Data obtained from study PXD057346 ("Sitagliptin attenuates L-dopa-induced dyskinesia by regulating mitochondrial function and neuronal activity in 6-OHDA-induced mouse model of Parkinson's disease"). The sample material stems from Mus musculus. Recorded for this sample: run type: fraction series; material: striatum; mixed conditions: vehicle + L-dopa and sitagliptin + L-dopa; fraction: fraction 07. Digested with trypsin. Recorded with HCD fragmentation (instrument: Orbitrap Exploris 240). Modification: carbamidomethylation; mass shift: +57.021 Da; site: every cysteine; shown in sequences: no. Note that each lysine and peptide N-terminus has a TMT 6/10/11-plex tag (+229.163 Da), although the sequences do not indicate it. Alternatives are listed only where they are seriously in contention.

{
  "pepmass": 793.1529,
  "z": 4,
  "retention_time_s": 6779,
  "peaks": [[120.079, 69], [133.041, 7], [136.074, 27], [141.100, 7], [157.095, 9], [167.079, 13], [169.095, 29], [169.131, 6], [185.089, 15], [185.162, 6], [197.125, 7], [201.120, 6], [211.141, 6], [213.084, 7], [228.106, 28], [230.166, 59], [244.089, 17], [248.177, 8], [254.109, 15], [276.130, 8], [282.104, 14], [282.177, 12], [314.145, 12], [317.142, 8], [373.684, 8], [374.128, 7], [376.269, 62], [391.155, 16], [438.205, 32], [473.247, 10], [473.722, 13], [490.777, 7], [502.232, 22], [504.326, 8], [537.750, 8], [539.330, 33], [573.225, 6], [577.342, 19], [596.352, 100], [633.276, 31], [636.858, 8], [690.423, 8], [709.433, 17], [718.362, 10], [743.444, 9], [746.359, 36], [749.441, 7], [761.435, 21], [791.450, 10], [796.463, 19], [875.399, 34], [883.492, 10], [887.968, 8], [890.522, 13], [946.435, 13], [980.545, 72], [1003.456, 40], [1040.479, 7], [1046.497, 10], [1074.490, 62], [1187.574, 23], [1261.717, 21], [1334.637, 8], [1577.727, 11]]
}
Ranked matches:
#1 NECLEAGALFQDPSFPALPSSLGYK (very strong)
Formula: C138[13C]8H223N31[15N]2O43S; Precursor error: -12.1 ppm; Intensity explained: 75%; Taxon: Mus musculus; Measured neutral mass: 3168.582 Da; Order not fixed by the main ion series: N1-E2, Q11-D12, P13-F15, P16-L18
Ion assignments: Imm-F (120.079), Imm-C(cam) (133.041), Imm-Y (136.074), int. PA-CO (141.100), int. PS-CO (157.095), int. PS-H2O (167.079), int. PA (169.095), int. PS (185.089), int. SL (201.120), int. LP (211.141), int. DP (213.084), tag ion (230.166), int. QD (244.089), int. FQ (276.130), int. PAL (282.177), y1 (376.269), int. FQD (391.155), b2 (473.247), y7^2 (490.777), y2 (539.330), y3 (596.352), b3 (633.276), y4 (709.433), a4 (718.362), b4 (746.359), y5 (796.463), b5 (875.399), y6 (883.492), b6 (946.435), y7 (980.545), b7 (1003.456), a8 (1046.497), b8 (1074.490), b9 (1187.574), y10 (1261.717), b10 (1334.637), b12 (1577.727)